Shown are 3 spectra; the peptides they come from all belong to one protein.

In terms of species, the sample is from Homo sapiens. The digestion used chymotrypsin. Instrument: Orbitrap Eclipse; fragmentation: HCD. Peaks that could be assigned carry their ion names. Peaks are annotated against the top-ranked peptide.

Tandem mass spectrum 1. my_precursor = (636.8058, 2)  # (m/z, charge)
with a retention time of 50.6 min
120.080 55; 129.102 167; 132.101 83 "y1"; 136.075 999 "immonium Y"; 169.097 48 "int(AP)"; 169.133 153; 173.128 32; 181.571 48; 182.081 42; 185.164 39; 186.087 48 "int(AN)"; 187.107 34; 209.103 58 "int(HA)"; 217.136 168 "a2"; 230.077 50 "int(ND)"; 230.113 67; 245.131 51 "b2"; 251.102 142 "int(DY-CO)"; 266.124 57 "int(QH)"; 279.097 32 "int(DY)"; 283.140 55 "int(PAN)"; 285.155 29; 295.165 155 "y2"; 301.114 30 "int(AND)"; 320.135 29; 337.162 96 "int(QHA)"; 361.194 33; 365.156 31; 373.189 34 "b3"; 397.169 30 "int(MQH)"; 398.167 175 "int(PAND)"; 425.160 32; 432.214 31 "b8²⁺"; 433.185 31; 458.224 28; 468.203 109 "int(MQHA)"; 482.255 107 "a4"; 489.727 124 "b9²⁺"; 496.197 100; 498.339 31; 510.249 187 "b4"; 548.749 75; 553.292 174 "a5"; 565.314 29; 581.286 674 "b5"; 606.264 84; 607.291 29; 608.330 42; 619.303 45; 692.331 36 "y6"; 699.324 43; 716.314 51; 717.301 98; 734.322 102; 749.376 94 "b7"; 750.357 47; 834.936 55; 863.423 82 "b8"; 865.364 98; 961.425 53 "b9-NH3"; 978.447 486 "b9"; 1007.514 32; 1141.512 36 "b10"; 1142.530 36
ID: LMQHAPANDYL
Probability correct: 99%

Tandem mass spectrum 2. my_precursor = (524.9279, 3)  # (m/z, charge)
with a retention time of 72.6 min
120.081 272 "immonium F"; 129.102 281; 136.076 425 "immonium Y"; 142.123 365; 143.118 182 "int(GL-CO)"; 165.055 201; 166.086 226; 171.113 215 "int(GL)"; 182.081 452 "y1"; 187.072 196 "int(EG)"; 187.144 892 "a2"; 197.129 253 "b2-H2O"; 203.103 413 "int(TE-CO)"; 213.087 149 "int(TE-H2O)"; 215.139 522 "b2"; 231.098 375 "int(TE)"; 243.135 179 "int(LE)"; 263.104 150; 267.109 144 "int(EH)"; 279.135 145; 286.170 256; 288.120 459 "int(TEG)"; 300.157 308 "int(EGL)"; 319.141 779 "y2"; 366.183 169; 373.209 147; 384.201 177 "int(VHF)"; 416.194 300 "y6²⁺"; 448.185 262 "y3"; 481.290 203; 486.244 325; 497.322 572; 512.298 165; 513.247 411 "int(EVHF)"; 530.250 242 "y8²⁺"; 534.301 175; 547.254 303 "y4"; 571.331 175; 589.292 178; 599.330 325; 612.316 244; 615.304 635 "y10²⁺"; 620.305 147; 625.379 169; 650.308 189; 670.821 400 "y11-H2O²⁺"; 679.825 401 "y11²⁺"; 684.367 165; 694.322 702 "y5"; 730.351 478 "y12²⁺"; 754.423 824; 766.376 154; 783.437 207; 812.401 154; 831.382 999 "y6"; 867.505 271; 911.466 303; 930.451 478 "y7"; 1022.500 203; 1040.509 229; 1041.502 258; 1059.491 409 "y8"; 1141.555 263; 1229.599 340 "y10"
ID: ITEGLEVHFVEHY
Probability correct: 99%

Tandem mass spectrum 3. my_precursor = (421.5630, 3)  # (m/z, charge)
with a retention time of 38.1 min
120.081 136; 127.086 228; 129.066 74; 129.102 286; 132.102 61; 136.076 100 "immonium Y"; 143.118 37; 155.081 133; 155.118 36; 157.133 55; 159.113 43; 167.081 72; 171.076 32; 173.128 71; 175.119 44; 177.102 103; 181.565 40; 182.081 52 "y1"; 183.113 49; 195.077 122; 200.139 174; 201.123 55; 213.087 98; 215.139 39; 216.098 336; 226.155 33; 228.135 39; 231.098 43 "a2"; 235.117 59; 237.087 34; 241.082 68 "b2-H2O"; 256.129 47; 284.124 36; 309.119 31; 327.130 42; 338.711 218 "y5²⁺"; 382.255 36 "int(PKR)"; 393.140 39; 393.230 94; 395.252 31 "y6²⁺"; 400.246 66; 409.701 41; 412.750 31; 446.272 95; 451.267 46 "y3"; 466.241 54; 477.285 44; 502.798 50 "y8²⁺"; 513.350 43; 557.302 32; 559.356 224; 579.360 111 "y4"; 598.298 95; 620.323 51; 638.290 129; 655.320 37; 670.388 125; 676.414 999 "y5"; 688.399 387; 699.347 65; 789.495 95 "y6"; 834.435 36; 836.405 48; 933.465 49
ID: EETNIPKRLY
Probability correct: 99%

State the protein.
Lon protease homolog, mitochondrial (LONP1, P36776).

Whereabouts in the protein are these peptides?
EETNIPKRLY (351-360), LMQHAPANDYL (825-835), ITEGLEVHFVEHY (927-939).

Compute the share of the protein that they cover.
4% of the sequence (34 out of 959 residues).